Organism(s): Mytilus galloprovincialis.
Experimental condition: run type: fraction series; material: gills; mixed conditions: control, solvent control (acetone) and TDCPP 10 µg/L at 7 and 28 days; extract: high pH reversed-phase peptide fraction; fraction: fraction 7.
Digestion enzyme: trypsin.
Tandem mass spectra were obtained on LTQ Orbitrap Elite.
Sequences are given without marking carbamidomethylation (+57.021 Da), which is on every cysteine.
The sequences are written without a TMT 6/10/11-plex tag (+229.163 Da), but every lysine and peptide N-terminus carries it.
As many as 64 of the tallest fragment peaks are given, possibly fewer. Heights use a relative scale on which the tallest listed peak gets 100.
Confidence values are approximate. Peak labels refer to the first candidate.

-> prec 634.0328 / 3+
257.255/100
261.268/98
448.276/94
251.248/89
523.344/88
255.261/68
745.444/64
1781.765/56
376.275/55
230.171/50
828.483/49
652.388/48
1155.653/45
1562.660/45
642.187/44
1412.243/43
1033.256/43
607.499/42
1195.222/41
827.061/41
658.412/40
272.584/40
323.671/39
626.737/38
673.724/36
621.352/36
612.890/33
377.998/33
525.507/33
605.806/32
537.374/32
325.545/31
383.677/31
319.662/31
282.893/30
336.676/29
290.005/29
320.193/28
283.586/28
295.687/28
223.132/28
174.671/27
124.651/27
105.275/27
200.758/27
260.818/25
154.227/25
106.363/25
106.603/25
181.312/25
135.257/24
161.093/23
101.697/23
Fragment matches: 376.275: y1, 523.344: y2, 652.388: y3, 1155.653: y8, 448.276: b2, 658.412: b4, 745.444: b5, 828.483: b6-H2O, 230.171: whole tag
Potential peptides:
1. FAPISTVTTTEFK | 99%
Mods: only the fixed ones
Formula: C83[13C]8H144N16[15N]2O25
Theoretical neutral mass: 1899.0759 Da
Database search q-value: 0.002
From protein: Hemicentin (MGAL_10B039176, A0A8B6HCL2)
Position in protein: 4020-4032
Species: Mytilus galloprovincialis